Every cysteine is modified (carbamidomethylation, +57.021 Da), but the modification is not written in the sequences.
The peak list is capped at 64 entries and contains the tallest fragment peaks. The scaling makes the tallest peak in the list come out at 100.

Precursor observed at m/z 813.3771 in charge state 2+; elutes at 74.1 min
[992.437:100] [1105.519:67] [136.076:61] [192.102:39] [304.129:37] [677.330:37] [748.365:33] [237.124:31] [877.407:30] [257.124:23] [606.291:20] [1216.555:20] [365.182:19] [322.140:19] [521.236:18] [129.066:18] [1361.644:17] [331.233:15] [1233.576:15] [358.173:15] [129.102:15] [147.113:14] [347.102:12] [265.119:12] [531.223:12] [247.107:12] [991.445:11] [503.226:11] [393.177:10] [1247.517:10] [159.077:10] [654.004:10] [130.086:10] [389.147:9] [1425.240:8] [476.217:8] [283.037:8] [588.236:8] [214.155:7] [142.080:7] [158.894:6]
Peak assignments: 129.066 = int(GA) | 129.102 = y_1-H2O | 130.086 = y_1-NH3 | 136.076 = Y immonium | 147.113 = y_1 | 159.077 = int(TG) | 237.124 = a_2 | 247.107 = b_2-H2O | 257.124 = int(GAQ) | 265.119 = b_2 | 304.129 = b_3-H2O | 322.140 = b_3 | 331.233 = y_3 | 347.102 = int(ACD) | 358.173 = int(TGAQ) | 365.182 = a_4 | 389.147 = int(CDL) | 393.177 = b_4 | 503.226 = b_5-H2O | 521.236 = b_5 | 606.291 = y_5 | 677.330 = y_6 | 748.365 = y_7 | 877.407 = y_8 | 992.437 = y_9 | 1105.519 = y_10 | 1216.555 = y_11-NH3 | 1233.576 = y_11 | 1361.644 = y_13
Top hit: YTGAQIN[+0.9840]EAACDLAK
Chance of being right: 99%
Runners-up: -
Modified residues: deamidation on N7
Chemical formula: C68H108N18O26S
Theoretical neutral mass: 1624.7403 Da
Error: -0.4 ppm
Order not shown by the fragments: Y1-T2, C11-D12, L13-A14

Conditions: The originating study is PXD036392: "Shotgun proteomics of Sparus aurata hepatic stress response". In terms of species, the sample is from Sparus aurata. Experimental condition: material: liver; trial: net handling; time: 45 days. Digestion protease: trypsin. Instrument used: Q Exactive.